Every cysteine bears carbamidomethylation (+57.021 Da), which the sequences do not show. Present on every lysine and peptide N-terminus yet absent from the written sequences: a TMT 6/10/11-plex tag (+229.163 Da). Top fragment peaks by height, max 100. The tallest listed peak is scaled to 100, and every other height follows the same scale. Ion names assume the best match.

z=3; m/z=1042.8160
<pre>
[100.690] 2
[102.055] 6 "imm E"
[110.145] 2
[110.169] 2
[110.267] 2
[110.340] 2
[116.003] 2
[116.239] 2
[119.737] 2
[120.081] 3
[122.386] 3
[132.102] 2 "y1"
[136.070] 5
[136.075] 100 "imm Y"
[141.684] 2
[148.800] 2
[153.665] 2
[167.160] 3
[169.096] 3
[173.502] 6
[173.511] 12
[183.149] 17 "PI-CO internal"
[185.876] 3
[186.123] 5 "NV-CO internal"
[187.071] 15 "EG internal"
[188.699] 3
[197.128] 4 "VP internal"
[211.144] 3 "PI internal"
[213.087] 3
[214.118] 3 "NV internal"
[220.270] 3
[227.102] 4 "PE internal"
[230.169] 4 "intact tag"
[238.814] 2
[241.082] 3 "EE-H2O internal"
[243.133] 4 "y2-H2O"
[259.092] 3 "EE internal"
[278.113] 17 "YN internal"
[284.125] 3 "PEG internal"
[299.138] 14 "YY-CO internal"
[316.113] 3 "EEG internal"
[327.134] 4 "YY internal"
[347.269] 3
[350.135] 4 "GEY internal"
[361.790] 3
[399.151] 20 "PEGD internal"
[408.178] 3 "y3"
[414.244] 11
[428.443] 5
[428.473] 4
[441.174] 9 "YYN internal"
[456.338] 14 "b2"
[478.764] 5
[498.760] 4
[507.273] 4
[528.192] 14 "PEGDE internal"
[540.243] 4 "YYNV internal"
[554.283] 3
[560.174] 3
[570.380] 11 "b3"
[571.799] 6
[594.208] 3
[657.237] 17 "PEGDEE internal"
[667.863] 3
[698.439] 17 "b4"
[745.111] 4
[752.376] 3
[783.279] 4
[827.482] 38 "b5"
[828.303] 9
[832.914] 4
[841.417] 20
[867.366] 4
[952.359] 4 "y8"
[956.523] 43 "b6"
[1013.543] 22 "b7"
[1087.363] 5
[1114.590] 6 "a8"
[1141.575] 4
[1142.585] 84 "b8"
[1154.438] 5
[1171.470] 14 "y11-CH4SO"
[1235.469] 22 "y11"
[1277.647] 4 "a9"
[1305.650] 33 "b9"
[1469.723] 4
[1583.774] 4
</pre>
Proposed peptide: LLNQEEGEYYNVPIPEGDEEGNM[+15.9949]EL (98%)
PTMs: oxidation on M23
Chemical formula: C132[13C]4H205N30[15N]O51S
Mass error: +1.1 ppm
Species: Homo sapiens

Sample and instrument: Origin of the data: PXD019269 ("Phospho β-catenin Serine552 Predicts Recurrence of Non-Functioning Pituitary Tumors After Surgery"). This sample is of Homo sapiens origin. Conditions of this sample: material: pituitary tumour tissue; clinical group: non-functioning pituitary tumour; extract: TiO2 phosphopeptide enrichment; tmt channels: non-invasive/non-recurrent (126), invasive (127, 129), recurrent (130); fraction: bRPLC fraction 10. Proteins were proteolysed with trypsin. Recorded with HCD fragmentation (instrument: LTQ Orbitrap).